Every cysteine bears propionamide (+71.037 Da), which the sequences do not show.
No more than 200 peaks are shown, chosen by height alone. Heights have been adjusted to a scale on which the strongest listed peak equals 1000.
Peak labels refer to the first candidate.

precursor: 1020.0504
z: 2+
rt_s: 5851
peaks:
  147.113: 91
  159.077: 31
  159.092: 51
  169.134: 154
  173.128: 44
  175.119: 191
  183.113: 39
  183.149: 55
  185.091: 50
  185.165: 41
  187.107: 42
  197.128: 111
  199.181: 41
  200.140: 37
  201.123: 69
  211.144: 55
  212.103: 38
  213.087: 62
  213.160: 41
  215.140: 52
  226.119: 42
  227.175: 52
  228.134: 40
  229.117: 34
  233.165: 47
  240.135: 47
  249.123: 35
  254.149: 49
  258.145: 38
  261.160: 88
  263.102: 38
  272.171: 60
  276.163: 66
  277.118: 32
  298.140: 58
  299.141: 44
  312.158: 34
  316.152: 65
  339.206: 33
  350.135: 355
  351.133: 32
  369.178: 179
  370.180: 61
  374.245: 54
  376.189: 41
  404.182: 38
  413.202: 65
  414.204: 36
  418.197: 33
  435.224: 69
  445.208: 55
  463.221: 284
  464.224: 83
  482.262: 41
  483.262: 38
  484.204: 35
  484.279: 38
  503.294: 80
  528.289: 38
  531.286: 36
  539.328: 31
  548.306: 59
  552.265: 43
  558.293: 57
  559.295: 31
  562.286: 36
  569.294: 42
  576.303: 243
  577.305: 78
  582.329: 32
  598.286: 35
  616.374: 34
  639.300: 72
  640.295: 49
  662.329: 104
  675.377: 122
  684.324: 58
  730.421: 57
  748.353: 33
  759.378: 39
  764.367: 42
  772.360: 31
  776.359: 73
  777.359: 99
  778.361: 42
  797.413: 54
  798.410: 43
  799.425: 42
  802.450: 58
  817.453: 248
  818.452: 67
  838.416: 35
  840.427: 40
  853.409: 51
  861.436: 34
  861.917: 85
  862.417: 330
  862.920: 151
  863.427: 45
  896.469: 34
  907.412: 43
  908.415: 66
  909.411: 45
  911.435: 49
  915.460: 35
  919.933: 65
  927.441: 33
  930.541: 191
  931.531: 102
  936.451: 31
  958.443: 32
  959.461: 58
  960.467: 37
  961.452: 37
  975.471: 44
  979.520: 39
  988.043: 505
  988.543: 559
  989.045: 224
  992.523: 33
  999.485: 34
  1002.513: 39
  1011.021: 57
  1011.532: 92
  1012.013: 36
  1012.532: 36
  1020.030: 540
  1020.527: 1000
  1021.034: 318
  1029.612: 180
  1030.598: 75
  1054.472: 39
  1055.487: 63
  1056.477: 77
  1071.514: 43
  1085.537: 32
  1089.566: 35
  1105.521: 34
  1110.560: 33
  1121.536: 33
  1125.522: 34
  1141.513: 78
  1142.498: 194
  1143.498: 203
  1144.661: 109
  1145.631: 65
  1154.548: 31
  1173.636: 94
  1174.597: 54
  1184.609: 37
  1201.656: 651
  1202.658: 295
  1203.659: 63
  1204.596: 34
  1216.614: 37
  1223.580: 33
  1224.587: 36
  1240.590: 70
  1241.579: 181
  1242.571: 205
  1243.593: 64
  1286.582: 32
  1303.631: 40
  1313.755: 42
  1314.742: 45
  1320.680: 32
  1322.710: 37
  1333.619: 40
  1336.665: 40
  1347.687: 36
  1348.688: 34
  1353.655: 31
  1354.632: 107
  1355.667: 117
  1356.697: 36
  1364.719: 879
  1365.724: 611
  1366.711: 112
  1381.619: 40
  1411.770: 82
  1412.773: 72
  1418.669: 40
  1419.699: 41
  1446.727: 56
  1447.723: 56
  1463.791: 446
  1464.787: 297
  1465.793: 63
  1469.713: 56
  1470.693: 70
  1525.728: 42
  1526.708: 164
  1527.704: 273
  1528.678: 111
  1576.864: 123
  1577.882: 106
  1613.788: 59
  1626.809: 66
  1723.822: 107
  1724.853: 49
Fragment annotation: 1364.719 -> y12; 1201.656 -> y11; 1365.724 -> y12 M+1; 1463.791 -> y13; 350.135 -> b3; 1464.787 -> y13 M+1; 1202.658 -> y11 M+1; 463.221 -> b4; 817.453 -> y7; 576.303 -> b5; 175.119 -> y1; 930.541 -> y8; 1029.612 -> y9; 1576.864 -> y14; 675.377 -> b6; 1011.532 -> precursor-NH3 2+; 464.224 -> b4 M+1; 503.294 -> y4; 577.305 -> b5 M+1; 435.224 -> a4; 818.452 -> y7 M+1; 276.163 -> y2; 1203.659 -> y11 M+2; 1465.793 -> y13 M+2; 548.306 -> a5; 558.293 -> b5-H2O; 730.421 -> y6; 445.208 -> b4-H2O; 374.245 -> int. FLL; 376.189 -> int. DFL; 1347.687 -> y12-NH3; 1348.688 -> y12-NH3 M+1; 616.374 -> y5; 559.295 -> b5-H2O M+1
Top candidate: SDFLLVYGDVISNINITR
Estimated probability: 99%
PTMs: none
Molecular formula: C92H147N23O29
Matched intensity: 33%
Backbone bonds with an ion: 13 of 17
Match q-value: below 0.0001
Source protein: Translation initiation factor eIF2B subunit epsilon (EIF2B5, Q13144)
Protein positions: 146-163

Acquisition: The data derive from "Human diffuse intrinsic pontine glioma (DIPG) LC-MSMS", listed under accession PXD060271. Organism: Homo sapiens. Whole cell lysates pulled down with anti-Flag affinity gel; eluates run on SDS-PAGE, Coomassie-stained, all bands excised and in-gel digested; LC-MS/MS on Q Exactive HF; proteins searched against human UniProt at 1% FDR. Digestion: trypsin. The spectra come from Q Exactive HF, and fragmentation was by HCD.